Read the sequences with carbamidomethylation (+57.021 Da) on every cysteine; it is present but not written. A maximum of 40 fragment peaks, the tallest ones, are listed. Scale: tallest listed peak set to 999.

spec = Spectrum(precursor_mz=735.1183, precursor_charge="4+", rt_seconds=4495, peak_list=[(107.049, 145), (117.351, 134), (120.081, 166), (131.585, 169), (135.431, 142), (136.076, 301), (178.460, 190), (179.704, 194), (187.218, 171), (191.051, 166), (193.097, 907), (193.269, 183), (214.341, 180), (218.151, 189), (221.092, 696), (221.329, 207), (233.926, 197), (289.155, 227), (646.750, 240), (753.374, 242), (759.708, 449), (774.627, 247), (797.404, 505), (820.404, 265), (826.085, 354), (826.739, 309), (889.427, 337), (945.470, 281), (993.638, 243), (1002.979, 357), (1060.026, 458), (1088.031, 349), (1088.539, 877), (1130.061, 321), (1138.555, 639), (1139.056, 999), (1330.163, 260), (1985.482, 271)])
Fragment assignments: 218.151 (y2 +AK), 945.470 (y16++), 1002.979 (y17++ +D), 1088.031 (y19++ +GL), 1138.555 (y20++ +T), 826.085 (y22+++ +SL), 221.092 (b2 +GY), 826.739 (b23+++), 1130.061 (y20-NH3++), 193.097 (a2), 120.081 (imm. F), 136.076 (imm. Y), 1088.539 (y19++ isotope), 1139.056 (y20++ isotope)
Sequence: GYLGASLTGLDLHYNGHDKFNFGLEAK
Assignment confidence: 0.90
Mods: none; Calculated monoisotopic mass: 2936.4457 Da; Error: -0.5 ppm; Bonds covered: 8 of 26; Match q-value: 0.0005; Organism: Prevotella intermedia; Observed mass: 2936.444 Da

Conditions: Species sampled: Prevotella intermedia ATCC 25611 = DSM 20706. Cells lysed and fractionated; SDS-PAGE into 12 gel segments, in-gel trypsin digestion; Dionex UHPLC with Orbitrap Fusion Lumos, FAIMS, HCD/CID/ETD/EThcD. Recorded for this sample: strain: ATCC 25611. Digest: trypsin. Analysis was carried out on Orbitrap Fusion Lumos.